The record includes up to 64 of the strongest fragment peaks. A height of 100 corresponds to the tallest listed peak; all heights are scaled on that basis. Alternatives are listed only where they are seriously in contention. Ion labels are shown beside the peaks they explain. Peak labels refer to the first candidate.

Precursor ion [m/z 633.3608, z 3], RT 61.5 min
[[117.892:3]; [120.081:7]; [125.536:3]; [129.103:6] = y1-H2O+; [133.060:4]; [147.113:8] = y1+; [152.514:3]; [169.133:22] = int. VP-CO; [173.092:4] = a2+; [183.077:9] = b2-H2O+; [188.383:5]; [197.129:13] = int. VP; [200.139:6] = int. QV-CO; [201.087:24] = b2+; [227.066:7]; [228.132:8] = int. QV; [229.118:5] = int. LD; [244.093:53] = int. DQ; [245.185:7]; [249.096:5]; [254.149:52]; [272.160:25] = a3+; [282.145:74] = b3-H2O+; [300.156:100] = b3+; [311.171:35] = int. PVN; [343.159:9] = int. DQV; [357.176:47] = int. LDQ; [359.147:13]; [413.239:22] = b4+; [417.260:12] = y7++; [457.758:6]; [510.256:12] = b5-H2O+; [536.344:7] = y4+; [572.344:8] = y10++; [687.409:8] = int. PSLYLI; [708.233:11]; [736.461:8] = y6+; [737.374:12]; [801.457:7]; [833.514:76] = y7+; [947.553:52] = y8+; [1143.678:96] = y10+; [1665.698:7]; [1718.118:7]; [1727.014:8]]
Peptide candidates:
1. (+42.01)-GTVLDQVPVNPSLYLIK: firm, 99%
Intensity explained: 82%
Cleavages seen: 9 of 16
Residues whose order the peaks leave open: G1-T2, D5-V7, P8-V9, S12-L13, Y14-I16

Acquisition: The sample is from Homo sapiens. The protease here was trypsin. Note that fragmentation was by HCD.